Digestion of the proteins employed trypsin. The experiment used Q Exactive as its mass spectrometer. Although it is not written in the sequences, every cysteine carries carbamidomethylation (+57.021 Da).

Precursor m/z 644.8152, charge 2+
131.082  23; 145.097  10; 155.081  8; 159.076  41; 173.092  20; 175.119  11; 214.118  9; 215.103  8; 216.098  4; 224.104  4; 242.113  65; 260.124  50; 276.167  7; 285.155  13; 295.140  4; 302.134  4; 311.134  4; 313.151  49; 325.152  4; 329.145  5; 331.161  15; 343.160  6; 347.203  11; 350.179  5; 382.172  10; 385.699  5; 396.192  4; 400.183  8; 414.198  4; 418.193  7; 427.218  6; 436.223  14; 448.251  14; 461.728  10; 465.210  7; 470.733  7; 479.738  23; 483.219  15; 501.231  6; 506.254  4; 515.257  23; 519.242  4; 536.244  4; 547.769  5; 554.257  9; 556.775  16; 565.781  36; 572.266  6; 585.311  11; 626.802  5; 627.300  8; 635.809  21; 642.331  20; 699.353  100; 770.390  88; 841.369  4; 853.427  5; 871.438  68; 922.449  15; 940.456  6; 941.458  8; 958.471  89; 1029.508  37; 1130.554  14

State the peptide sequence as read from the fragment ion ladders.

The precursor, m/z 644.8152 with charge state 2+, has neutral mass 1287.616 Da.

Series: y; read from: C-terminus; start: water plus a proton (19.018):
y1 175.119: +156.101 = R
y2 276.167: +101.048 = T
y3 347.203: +71.036 = A
y4 448.251: +101.048 = T
y5 585.311: +137.060 = H
y6 642.331: +57.020 = G
y7 699.353: +57.022 = G
y8 770.390: +71.037 = A
y9 871.438: +101.048 = T
y10 958.471: +87.033 = S
y11 1029.508: +71.037 = A
y12 1130.554: +101.046 = T
How far from the last y ion to MH+? 158.07 = a gap that may be A + S, or G + T (this step gives no order)

b ladder, starting at 1.007 for a proton, read from the N-terminus:
b2 159.076: +158.069 = a gap that may be A + S, or G + T (this step gives no order)
b3 260.124: +101.048 = T
b4 331.161: +71.037 = A
b5 418.193: +87.032 = S
b6 519.242: +101.049 = T

These singly charged ions give only part of the sequence: [158.069]TASTAGGHTATR.

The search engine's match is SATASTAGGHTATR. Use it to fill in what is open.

- SA: calculated 158.069, observed 158.069
The whole peptide comes to 1287.617 Da, against 1287.616 measured.

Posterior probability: 99%
Explained peaks:
ion	m/z
y1	175.119
y2	276.167
y3	347.203
y4	448.251
y5	585.311
y6	642.331
y7	699.353
y7^2	350.179
y8	770.390
y8^2	385.699
y9	871.438
y9^2	436.223
y10	958.471
y10^2	479.738
y11	1029.508
y11^2	515.257
y12	1130.554
y12^2	565.781
b2	159.076
b3	260.124
b4	331.161
b5	418.193
b6	519.242
y9-18	853.427
y9-18^2	427.218
y10-18	940.456
y10-18^2	470.733
y11-18^2	506.254
y12-18^2	556.775
b3-18	242.113
b4-18	313.151
b5-18	400.183
b6-18	501.231
b7-18	572.266
a2	131.082
precursor-18^2	635.809
int AT-28	145.097
int AT-18	155.081
int AT	173.092